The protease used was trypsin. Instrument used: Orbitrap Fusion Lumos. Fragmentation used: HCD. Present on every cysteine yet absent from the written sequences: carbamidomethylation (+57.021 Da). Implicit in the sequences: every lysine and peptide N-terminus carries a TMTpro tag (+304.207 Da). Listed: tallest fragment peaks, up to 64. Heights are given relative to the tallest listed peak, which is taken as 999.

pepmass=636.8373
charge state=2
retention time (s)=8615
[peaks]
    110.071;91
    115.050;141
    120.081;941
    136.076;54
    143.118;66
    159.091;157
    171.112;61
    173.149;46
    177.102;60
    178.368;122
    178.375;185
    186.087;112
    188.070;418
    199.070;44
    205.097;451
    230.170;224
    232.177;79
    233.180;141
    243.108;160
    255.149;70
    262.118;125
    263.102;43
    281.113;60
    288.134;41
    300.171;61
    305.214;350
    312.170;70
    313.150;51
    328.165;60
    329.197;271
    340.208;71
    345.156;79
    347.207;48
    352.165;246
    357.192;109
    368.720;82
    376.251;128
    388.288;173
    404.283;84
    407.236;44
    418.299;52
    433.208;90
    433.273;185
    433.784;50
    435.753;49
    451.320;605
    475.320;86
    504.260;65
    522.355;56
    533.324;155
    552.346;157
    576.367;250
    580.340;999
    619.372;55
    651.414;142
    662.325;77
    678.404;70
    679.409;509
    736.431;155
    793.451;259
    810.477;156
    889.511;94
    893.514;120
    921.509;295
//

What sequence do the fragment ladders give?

The precursor has m/z 636.8373 and charge 2+, which gives a neutral mass of 1271.660 Da.

The b ladder begins at 1.007 (a proton) and is read from the N-terminus:
b1 376.251: +375.244 = A with the terminal +304.21
b2 433.273: +57.022 = G
b3 580.340: +147.067 = F
b4 679.409: +99.069 = V
b5 736.431: +57.022 = G
b6 793.451: +57.020 = G
b7 921.509: +128.058 = Q
The whole peptide (MH+ - H2O) lies 333.15 above the last b ion, matching possibly F + W

Putting the steps together: AGFVGGQ[gap 333.15]. This is not a full sequence.

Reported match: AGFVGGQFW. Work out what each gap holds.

- FW: calculated 333.148, observed 333.15
The whole peptide comes to 1271.662 Da, against 1271.660 measured.

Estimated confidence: high, 99%
Labelled peaks:
ion	m/z
y1+	205.097
y2+	352.165
b1+	376.251
b2+	433.273
b3+	580.340
b4+	679.409
b5+	736.431
b6+	793.451
b7+	921.509
a3+	552.346
a4+	651.414
a7+	893.514
int GG	115.050
int GQ	186.087
int GGQ	243.108
Imm-F	120.081
Imm-W	159.091
whole tag	305.214